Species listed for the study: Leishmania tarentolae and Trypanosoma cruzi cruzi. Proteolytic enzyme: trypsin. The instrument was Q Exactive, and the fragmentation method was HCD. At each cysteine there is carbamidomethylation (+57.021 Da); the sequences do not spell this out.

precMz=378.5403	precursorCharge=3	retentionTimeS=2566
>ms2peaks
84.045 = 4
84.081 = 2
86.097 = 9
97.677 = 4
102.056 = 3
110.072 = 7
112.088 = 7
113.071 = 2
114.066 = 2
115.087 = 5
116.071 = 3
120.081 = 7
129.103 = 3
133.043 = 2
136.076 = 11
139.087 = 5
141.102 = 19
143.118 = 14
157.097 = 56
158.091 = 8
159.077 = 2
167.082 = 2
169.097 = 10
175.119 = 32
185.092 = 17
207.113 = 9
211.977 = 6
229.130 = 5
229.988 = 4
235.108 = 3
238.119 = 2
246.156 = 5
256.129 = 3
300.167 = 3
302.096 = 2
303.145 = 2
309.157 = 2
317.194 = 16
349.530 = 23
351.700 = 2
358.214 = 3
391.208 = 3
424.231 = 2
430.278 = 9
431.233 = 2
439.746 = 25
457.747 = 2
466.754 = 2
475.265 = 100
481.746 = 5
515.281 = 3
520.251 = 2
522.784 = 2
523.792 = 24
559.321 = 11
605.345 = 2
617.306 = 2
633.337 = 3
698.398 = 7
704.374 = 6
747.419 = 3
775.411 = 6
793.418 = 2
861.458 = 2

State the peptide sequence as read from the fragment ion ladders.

A precursor at m/z 378.5403 with charge 3+ means a neutral mass of 1132.599 Da.

Reading from the C-terminal end, the y series starts at water plus a proton (19.018):
y1 175.119: +156.101 = R
y2 246.156: +71.037 = A
y3 317.194: +71.038 = A
y4 430.278: +113.084 = L/I
y5 559.321: +129.043 = E
Last y ion to whole peptide (MH+): 574.29 = an open gap

b ladder, read from the N-terminal end, beginning with a proton (1.007):
b2 185.092: +184.085 = a gap that may be P + S (this step gives no order)
b3 256.129: +71.037 = A

Across the two ladders, b 256.129 to the complement of y 559.321: 319.16 = a gap that may be R + Y (this step gives no order)

These steps get as far as (184.085 Da)A(319.16 Da)ELAAR, leaving the gaps open. I and L are not distinguished.

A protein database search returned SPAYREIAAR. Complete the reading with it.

184.085: SP, 184.085 by calculation
319.16: YR, 319.164 by calculation
Its calculated mass is 1132.599 Da, and the precursor gives 1132.599.

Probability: 0.99
Peak labels: 84.045 -> immonium E-H2O, 86.097 -> immonium L/I, 102.056 -> immonium E, 112.088 -> immonium R-NH3, 136.076 -> immonium Y, 141.102 -> int(PA-CO), 157.097 -> a2, 158.091 -> y1-NH3, 167.082 -> b2-H2O, 169.097 -> int(PA), 175.119 -> y1, 185.092 -> b2, 207.113 -> int(AY-CO), 229.130 -> y2-NH3, 235.108 -> int(AY), 238.119 -> b3-H2O, 246.156 -> y2, 256.129 -> b3, 300.167 -> y3-NH3, 317.194 -> y3, 349.530 -> y9^3, 358.214 -> y6^2, 391.208 -> int(AYR), 430.278 -> y4, 431.233 -> y7-NH3^2, 439.746 -> y7^2, 466.754 -> y8-NH3^2, 475.265 -> y8^2, 515.281 -> y9-NH3^2, 520.251 -> int(AYRE), 523.792 -> y9^2, 559.321 -> y5, 617.306 -> int(PAYRE), 698.398 -> y6-NH3, 861.458 -> y7-NH3